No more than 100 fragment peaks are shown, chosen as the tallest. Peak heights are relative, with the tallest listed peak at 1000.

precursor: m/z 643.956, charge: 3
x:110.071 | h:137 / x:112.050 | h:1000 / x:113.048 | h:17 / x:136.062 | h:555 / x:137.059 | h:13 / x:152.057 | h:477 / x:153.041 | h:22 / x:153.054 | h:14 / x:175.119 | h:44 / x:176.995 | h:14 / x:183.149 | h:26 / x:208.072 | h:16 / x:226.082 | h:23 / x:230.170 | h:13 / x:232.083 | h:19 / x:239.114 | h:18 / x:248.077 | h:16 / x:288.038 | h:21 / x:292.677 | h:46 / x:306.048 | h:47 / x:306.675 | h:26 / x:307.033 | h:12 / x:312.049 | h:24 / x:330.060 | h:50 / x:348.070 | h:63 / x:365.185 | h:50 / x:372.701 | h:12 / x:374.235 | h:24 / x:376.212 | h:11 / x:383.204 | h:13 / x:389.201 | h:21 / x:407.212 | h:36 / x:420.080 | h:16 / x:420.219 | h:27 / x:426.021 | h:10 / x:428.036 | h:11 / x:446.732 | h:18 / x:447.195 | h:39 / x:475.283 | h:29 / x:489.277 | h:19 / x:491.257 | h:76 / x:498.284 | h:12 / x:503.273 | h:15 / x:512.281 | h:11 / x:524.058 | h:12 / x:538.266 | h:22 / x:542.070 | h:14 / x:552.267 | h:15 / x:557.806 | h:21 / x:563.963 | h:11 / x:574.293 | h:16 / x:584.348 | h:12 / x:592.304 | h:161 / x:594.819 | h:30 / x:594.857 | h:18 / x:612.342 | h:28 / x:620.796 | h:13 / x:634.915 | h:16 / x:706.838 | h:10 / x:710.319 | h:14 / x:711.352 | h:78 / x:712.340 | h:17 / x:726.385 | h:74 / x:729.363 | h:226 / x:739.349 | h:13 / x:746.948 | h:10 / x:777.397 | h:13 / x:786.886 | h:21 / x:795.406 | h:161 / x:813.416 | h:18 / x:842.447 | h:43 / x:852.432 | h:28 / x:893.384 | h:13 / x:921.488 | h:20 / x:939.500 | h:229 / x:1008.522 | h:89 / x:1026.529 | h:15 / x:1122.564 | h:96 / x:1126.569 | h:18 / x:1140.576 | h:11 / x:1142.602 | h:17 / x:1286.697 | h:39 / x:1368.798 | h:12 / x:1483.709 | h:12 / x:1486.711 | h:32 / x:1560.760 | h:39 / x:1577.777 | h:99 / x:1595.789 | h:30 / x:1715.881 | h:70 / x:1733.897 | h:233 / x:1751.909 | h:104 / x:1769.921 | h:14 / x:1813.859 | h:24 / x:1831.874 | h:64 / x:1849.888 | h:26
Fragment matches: 939.500: y9, 729.363: y7, 592.304: y6, 110.071: imm. H, 1122.564: y11-H3PO4, 1008.522: y10-H3PO4, 711.352: y7-H2O, 491.257: y5, 726.385: b4-H3PO4, 365.185: y7^2, 175.119: y1, 842.447: y8, 447.195: b5-H3PO4^2, 475.283: b2-H3PO4, 612.342: b3-H3PO4, 420.219: y4, 306.675: b3-H3PO4^2, 921.488: y9-H2O, 712.340: y7-NH3, 574.293: y6-H2O, 552.267: b7-H3PO4^2, 710.319: b3, 620.796: b8-H3PO4^2, 893.384: b5-H3PO4, 706.838: b10-H3PO4^2
Candidate sequences: {"(+304.21)-S(+79.97)THNS(+79.97)PIHTATGSR": "90%", "(+304.21)-ST(+79.97)HNS(+79.97)PIHTATGSR": "10%"}
Positional isomers that this scan does not fully resolve.
Modifications: a TMTpro tag on the N-terminus, phosphorylation on S1 and phosphorylation on S5; Monoisotopic mass: 1928.8468 Da; Intensity explained: 28%; Bonds covered: 8 of 13; From protein: C2 calcium-dependent domain containing 5 (C2cd5, A0A8I6GFP7); Protein positions: 280-293; Species: Rattus norvegicus; Residues the ladder does not order: S1-H3, N4-S5, T11-S13

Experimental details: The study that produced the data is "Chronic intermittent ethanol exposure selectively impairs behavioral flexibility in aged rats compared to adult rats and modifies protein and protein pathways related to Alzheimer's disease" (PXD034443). Source species: Rattus norvegicus. Recorded for this sample: material: hippocampus; time: young adult (8 weeks old at start); extract: phosphopeptide enrichment; tmt mix: ethanol gavage and water gavage rats; fraction: 10. Peptides were produced with trypsin as the protease. MS/MS acquired on Q Exactive HF.